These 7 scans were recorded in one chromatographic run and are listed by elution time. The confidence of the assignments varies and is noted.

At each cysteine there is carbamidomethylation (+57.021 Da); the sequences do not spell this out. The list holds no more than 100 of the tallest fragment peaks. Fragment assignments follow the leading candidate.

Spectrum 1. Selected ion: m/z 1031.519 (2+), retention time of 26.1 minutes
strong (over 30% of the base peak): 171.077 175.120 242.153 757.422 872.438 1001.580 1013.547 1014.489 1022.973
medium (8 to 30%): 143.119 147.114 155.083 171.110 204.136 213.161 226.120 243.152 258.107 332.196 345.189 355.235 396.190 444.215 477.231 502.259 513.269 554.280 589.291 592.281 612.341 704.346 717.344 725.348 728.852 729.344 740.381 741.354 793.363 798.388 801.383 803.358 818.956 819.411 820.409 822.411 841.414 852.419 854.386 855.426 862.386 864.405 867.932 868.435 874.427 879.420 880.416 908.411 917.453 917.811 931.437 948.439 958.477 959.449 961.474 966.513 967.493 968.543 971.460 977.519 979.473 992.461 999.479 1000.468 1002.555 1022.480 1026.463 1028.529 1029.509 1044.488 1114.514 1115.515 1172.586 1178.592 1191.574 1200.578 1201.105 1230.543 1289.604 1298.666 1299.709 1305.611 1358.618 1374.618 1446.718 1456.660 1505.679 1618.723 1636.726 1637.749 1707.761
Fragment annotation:
- y1, 147.11
- y2, 204.14
- y3, 332.20
- y7, 757.42
- y8, 872.44
- y9, 1028.53
- y14, 1636.73
- y15, 1707.76
- y15++, 854.39
- b2, 242.15
- b3, 355.24
- b11, 1305.61
- y7-NH3, 740.38
- y8-NH3, 855.43
- y14-H2O, 1618.72
Peptide call: LQIASDENYK[+27.9949]DPTNLQGK
Reliability: 90%

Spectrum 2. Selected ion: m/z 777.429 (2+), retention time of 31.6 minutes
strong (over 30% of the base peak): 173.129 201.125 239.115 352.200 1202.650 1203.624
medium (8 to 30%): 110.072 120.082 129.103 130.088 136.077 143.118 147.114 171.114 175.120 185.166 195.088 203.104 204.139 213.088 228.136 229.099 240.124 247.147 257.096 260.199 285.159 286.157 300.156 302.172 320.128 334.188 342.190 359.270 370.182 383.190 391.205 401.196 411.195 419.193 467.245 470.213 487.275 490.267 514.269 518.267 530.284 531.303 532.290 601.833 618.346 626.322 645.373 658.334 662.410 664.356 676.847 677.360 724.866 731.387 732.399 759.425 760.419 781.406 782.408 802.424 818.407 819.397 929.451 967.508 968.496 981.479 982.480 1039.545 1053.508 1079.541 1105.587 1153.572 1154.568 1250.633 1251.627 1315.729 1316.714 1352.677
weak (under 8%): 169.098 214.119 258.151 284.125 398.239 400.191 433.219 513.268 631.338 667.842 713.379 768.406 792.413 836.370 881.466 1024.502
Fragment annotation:
- y1, 147.11
- y2, 260.20
- y7, 802.42
- y10, 1105.59
- y11, 1202.65
- y11++, 601.83
- y12, 1315.73
- b2, 239.12
- b3, 352.20
- b8, 881.47
- y1-H2O, 129.10
- y1-NH3, 130.09
- b3-H2O, 334.19
- precursor-H2O++, 768.41
- imm. H, 110.07
- imm. F, 120.08
Peptide call: THLPGFVEQAE[+14.0157]ALK
Reliability: 70%
Also possible: THLPGFVE[+14.0157]QAEALK, 15%
The site of the modification is ambiguous.

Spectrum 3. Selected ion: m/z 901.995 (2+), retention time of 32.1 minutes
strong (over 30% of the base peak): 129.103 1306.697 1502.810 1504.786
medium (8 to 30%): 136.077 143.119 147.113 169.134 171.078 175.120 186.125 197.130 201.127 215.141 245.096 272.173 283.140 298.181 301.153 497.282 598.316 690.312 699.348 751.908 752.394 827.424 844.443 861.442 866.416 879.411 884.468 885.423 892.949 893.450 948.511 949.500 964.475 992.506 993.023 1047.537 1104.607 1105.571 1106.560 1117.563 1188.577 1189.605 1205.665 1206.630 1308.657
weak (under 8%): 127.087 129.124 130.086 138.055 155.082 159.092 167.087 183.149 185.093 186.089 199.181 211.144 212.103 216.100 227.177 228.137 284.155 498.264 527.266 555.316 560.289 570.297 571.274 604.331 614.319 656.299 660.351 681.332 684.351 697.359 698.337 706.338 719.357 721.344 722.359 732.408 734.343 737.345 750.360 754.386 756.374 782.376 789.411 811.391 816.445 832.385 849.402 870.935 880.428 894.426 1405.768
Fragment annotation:
- y1, 175.12
- y2, 272.17
- y8, 948.51
- y10, 1104.61
- y11, 1205.67
- y12, 1306.70
- y13, 1405.77
- y14, 1502.81
- y14++, 751.91
- b3, 301.15
- b6, 598.32
- b8, 756.37
- y7-NH3, 844.44
- b3-H2O, 283.14
- b11-H2O++, 527.27
- int PVTTGV, 555.32
Peptide call: N[+0.9840]GKPVTTGVSETVFLPR
Reliability: 90%

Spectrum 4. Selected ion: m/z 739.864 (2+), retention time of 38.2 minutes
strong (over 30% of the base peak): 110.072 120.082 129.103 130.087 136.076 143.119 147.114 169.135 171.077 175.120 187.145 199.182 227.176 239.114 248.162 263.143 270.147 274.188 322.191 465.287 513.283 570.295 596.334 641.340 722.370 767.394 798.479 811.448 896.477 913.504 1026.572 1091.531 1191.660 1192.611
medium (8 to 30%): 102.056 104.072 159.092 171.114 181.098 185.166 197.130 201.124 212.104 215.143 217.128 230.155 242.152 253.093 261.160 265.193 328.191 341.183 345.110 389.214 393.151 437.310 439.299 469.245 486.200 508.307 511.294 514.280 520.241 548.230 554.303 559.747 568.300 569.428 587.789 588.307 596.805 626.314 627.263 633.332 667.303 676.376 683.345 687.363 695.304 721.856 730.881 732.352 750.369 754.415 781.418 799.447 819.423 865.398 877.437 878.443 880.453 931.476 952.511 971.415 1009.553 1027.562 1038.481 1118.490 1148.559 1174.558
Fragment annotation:
- y1, 147.11
- y2, 248.16
- y4, 508.31
- y7, 931.48
- y9++, 570.30
- b2, 253.09
- b5, 548.23
- b6, 695.30
- b8, 971.42
- b8++, 486.20
- b9, 1118.49
- b9++, 559.75
- y1-H2O, 129.10
- y1-NH3, 130.09
- y2-H2O, 230.16
- y6-NH3, 767.39
- y7-H2O, 913.50
- b4-H2O, 393.15
- a6, 667.30
- imm. E, 102.06
- imm. H, 110.07
- imm. F, 120.08
Peptide call: [+27.9949]-SHSAHFFEFLTK
Reliability: 75%
Also possible: S[+27.9949]HSAHFFEFLTK, 5%
The site of the modification is ambiguous.

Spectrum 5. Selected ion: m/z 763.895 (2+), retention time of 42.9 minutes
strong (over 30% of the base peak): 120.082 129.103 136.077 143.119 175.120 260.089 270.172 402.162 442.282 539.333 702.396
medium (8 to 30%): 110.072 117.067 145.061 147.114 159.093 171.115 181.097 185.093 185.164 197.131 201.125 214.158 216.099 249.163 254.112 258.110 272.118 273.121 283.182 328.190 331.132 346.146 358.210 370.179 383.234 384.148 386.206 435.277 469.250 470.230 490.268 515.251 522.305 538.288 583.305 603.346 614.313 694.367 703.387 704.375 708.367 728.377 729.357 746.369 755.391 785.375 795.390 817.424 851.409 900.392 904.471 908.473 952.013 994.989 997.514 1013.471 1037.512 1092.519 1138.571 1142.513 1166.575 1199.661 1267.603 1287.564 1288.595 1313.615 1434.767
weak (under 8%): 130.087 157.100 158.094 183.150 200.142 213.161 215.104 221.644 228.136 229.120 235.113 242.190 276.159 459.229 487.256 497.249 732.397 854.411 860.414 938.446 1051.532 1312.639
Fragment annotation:
- y1, 175.12
- y3, 435.28
- y6, 795.39
- y7, 908.47
- y8, 1037.51
- y9, 1166.58
- y10, 1313.62
- y11++, 728.38
- b2, 214.16
- b4, 490.27
- b6, 732.40
- b9, 1092.52
- y1-NH3, 158.09
- b2-NH3, 197.13
- precursor-NH3++, 755.39
- imm. F, 120.08
Peptide call: AK[+14.0157]FEELNMDLFR
Reliability: 40%

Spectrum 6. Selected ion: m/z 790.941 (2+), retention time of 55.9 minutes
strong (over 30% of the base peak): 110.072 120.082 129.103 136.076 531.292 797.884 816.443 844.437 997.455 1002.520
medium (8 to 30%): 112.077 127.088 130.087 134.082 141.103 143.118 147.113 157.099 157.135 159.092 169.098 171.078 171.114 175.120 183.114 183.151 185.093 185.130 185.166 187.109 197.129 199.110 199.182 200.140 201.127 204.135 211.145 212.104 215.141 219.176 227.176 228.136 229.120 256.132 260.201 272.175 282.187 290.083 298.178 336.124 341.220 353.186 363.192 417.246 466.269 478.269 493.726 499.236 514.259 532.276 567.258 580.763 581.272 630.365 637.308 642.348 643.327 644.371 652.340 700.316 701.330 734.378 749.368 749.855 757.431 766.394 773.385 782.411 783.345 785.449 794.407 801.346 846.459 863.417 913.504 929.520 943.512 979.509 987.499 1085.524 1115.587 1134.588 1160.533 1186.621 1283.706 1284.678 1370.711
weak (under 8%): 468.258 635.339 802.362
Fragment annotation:
- y1, 147.11
- y2, 204.14
- y4, 417.25
- y5, 531.29
- y6, 630.37
- y7, 816.44
- y8, 1002.52
- y9, 1115.59
- y10, 1186.62
- y11, 1283.71
- y11++, 642.35
- y12, 1370.71
- b2, 211.15
- b3, 298.18
- b5, 466.27
- y1-H2O, 129.10
- y1-NH3, 130.09
- y2-NH3, 187.11
- y5-NH3, 514.26
- a2, 183.15
- precursor-NH3++, 782.41
- int SPA, 256.13
- int PSPA, 353.19
- imm. W, 159.09
Peptide call: LPSPALWWVNGK[+27.9949]GK
Reliability: 85%

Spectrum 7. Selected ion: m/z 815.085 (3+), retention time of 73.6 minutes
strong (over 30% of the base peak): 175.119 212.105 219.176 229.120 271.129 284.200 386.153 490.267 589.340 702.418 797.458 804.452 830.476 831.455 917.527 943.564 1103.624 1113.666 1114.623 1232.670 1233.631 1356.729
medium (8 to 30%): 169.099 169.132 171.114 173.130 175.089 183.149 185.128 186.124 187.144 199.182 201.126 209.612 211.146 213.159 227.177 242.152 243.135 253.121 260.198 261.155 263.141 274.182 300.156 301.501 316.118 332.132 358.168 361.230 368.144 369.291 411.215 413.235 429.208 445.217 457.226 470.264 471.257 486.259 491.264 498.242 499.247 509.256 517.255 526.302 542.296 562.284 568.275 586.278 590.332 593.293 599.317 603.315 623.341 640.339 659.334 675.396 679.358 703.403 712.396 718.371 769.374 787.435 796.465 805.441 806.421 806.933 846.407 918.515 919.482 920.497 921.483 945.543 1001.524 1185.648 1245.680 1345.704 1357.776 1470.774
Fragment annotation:
- y1, 175.12
- y2, 274.18
- y4, 490.27
- y5, 589.34
- y6, 702.42
- y7, 830.48
- y8, 943.56
- y10, 1113.67
- y13, 1356.73
- b2, 271.13
- b3, 386.15
- b4, 499.25
- b5, 586.28
- y15-H2O++, 806.42
- y15-NH3++, 806.93
- b2-H2O, 253.12
- b3-H2O, 368.14
- a2, 243.14
- a3, 358.17
- int AGI, 242.15
- int GIL, 284.20
- int LSNN, 429.21
- int QLVE, 470.26
Peptide call: [+27.9949]-ELDLSNNCLGDAGILQLVESVR
Reliability: 90%

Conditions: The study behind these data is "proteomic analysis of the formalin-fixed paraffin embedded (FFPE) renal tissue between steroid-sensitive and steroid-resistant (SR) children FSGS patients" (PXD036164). This one is from Homo sapiens. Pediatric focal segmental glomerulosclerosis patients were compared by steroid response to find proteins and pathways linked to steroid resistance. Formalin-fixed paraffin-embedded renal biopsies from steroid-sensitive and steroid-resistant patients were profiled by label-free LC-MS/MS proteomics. The sample: material: kidney biopsy, formalin-fixed paraffin-embedded; clinical group: focal segmental glomerulosclerosis (children). Digestion enzyme: trypsin. Instrument used: Q Exactive HF. Fragmentation used: HCD.